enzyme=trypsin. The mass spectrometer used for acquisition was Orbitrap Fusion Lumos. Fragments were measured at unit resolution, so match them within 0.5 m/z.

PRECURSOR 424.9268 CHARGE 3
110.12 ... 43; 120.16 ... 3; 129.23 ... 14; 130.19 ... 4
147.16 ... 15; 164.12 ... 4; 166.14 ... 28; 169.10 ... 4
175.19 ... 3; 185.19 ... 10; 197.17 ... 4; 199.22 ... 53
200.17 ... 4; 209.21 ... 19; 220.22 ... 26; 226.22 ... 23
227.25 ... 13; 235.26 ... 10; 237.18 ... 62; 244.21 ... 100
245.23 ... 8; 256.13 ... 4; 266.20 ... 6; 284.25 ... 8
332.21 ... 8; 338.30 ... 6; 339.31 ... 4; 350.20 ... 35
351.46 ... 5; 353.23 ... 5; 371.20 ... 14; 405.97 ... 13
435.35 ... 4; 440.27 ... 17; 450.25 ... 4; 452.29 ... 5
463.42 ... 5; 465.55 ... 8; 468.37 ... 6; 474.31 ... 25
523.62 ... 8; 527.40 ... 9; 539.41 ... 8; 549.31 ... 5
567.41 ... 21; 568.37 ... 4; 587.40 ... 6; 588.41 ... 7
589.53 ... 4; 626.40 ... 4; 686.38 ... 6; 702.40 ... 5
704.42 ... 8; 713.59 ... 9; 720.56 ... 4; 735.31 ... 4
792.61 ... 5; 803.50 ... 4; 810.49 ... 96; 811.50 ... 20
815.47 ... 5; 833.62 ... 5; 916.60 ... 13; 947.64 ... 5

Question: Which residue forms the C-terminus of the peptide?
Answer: Lysine, symbol K.

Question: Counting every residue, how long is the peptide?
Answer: 12 residues long.

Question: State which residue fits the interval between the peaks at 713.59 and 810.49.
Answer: The gap comes to 96.90. The residue that fits is proline (P), residue mass 97.05.

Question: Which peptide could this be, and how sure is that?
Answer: LLVHPSVSPVPK (prob. 0.99)

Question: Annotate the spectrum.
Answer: 110.12 -> imm(H), 129.23 -> y1-H2O, 147.16 -> y1, 199.22 -> a2, 209.21 -> b2-H2O, 226.22 -> y2-H2O, 244.21 -> y2, 405.97 -> y8++, 435.35 -> a4, 440.27 -> y4, 463.42 -> b4, 474.31 -> y9++, 527.40 -> y5, 626.40 -> y6, 713.59 -> y7, 810.49 -> y8, 811.50 -> y8 13C, 815.47 -> b8-H2O, 833.62 -> b8, 947.64 -> y9

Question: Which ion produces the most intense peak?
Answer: The ion y2 gives the peak at m/z 244.21; it corresponds to the last 2 residues (PK), charge 1+.

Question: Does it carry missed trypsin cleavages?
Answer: Missed sites: 0.